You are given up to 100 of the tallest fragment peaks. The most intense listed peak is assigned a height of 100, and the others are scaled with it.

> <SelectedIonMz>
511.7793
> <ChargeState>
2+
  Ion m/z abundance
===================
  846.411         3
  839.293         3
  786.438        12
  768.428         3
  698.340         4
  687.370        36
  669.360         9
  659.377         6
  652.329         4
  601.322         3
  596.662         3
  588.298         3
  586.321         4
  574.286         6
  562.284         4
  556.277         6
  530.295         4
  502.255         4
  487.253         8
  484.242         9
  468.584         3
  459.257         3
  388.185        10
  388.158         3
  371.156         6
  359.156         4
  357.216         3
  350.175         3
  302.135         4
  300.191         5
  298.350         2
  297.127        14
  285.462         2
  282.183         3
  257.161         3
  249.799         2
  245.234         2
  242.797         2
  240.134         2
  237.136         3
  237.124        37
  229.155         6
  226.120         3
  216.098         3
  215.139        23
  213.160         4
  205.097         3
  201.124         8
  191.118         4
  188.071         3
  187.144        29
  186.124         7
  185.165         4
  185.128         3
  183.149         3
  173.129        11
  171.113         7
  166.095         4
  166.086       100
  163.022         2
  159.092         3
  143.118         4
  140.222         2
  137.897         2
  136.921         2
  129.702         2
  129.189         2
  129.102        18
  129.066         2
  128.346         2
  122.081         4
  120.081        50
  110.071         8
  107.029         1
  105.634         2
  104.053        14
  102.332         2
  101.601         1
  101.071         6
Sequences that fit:
* GKSDVSLVAF: 0.99
Modifications: none | Monoisotopic mass: 1021.5444 Da | Share of listed intensity explained: 58% | Protein match: Sphingosine-1-phosphate lyase (spl-1, Q9Y194) | Residues: 438-447 | Species: Caenorhabditis elegans | Order not fixed by the main ion series: G1-K2, S3-D4
Interpreted peaks: 120.081: immonium F, 143.118: int(VA-CO), 166.086: y1, 171.113: int(VA), 173.129: int(SL-CO), 185.165: int(LV-CO), 186.124: b2, 201.124: int(SL), 213.160: int(LV), 237.124: y2, 282.183: int(VSL-H2O), 300.191: int(VSL), 302.135: int(SDV), 371.156: b4-NH3, 388.185: b4, 459.257: a5, 487.253: b5, 556.277: b6-H2O, 574.286: b6, 659.377: a7, 669.360: b7-H2O, 687.370: b7, 768.428: b8-H2O, 786.438: b8

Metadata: The sample comes from Caenorhabditis elegans. The sample: strain: syp-4::ha(ie29); gfp::cosa-1(meIs8); genotype: HA-tagged SYP-4, GFP-tagged COSA-1; material: meiotic nuclei from germline; time: young adult (48 hours after L1); medium: peptone-enriched nematode growth medium with E. coli OP50; treatment: bait: anti-HA antibody (SYP-4::HA); extract: anti-HA immunoprecipitation, in-gel digestion. The protein sample was treated with chymotrypsin for digestion.